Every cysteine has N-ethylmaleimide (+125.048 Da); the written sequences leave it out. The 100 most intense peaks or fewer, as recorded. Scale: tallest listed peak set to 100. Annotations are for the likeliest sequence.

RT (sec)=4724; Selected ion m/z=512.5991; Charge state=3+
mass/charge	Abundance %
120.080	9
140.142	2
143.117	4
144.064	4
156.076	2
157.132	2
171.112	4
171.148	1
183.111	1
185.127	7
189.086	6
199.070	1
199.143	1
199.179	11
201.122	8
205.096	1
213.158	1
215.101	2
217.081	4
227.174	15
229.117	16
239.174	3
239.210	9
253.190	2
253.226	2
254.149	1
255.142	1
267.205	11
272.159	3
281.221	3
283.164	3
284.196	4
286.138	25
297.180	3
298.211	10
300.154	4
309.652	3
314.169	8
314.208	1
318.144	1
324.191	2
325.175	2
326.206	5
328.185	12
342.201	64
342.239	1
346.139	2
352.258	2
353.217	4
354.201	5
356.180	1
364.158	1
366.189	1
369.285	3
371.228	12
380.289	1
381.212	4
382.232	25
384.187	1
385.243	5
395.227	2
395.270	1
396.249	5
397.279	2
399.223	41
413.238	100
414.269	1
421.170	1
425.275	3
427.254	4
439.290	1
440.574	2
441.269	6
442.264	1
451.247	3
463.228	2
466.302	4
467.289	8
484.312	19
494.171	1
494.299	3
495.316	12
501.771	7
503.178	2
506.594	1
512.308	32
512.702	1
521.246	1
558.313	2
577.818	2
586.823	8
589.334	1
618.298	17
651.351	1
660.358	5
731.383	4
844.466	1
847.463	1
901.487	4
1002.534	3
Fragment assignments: 120.080 = imm(F) | 156.076 = y1 | 189.086 = a2 | 199.070 = b2-18 | 217.081 = b2 | 255.142 = y2 | 309.652 = y5^2+ | 346.139 = b3-18 | 384.187 = y3 | 421.170 = b4 | 440.574 = y12^3+ | 451.247 = y8^2+ | 501.771 = y9^2+ | 506.594 = p-18^3+ | 521.246 = y4 | 558.313 = y10^2+ | 577.818 = y11-18^2+ | 586.823 = y11^2+ | 618.298 = y5 | 651.351 = y12-18^2+ | 660.358 = y12^2+ | 731.383 = y6 | 844.466 = y7 | 901.487 = y8 | 1002.534 = y9
Peptide call: DTFGLTGLLPHEVH (prob. 90%)
PTMs: none
Chemical formula: C70H106N18O21
Matched intensity: 14%
Bonds covered: 12 of 13
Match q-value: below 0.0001
Cleavage: one end was not made by the enzyme
Residues whose order the peaks leave open: D1-T2

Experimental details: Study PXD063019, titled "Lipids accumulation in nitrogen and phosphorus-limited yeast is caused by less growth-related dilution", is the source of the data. The study covers Yarrowia lipolytica and Rhodotorula toruloides. Sample conditions: strain: IFO0880; material: cells; method: label-free data-dependent acquisition, Orbitrap Fusion Lumos. Protease for the digest: trypsin. Fragmentation technique: HCD.